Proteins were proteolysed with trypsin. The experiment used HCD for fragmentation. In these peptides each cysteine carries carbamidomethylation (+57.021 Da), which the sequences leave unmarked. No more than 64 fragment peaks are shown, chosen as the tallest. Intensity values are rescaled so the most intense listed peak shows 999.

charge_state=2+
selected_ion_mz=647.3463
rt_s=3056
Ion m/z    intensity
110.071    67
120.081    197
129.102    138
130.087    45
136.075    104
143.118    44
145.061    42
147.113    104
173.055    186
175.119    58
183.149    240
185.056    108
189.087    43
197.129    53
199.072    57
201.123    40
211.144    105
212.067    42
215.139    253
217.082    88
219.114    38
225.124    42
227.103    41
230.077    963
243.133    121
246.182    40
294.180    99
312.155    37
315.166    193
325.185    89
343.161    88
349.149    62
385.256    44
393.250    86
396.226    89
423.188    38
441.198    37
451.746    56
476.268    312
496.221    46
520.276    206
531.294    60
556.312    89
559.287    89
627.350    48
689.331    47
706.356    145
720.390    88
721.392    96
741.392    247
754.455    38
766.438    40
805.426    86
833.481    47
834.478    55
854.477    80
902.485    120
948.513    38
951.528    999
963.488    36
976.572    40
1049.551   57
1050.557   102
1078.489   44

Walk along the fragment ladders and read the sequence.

The 2+ precursor at m/z 647.3463 corresponds to a neutral mass of 1292.678 Da.

y-ion ladder, read starting at the C-terminus, from H2O plus a proton (19.018):
y1 147.113: +128.095 = K
y2 246.182: +99.069 = V
y3 393.250: +147.068 = F
y4 556.312: +163.062 = Y
y5 627.350: +71.038 = A
y6 741.392: +114.042 = N
y7 854.477: +113.085 = L/I
y8 951.528: +97.051 = P
Subtracting the last y ion from MH+: 342.16 = an unassigned stretch

The b ions, taken from the N-terminus, build up from a proton (1.007):
b2 173.055: +172.048 = a gap that may be D + G (this step gives no order)
b3 230.077: +57.022 = G
b4 343.161: +113.084 = L/I

So far the sequence reads [172.048]GLPLNAYFVK, with masses in place of the unread parts. Read L as L or I.

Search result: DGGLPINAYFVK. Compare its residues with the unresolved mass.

172.048 = DG (calculated 172.048)
The whole peptide comes to 1292.676 Da, against 1292.678 measured.

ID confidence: 0.99
Labelled peaks: immonium F = 120.081 | y1-H2O = 129.102 | y1-NH3 = 130.087 | immonium Y = 136.075 | a2 = 145.061 | y1 = 147.113 | b2 = 173.055 | internal LP-CO = 183.149 | internal LP = 211.144 | b3-H2O = 212.067 | b3 = 230.077 | y2 = 246.182 | a4 = 315.166 | internal PIN = 325.185 | b4 = 343.161 | internal NAY = 349.149 | y3 = 393.250 | internal PINA = 396.226 | y8^2+ = 476.268 | internal NAYF = 496.221 | y4 = 556.312 | internal PINAY = 559.287 | y5 = 627.350 | internal PINAYF = 706.356 | y6 = 741.392 | y7 = 854.477 | y8 = 951.528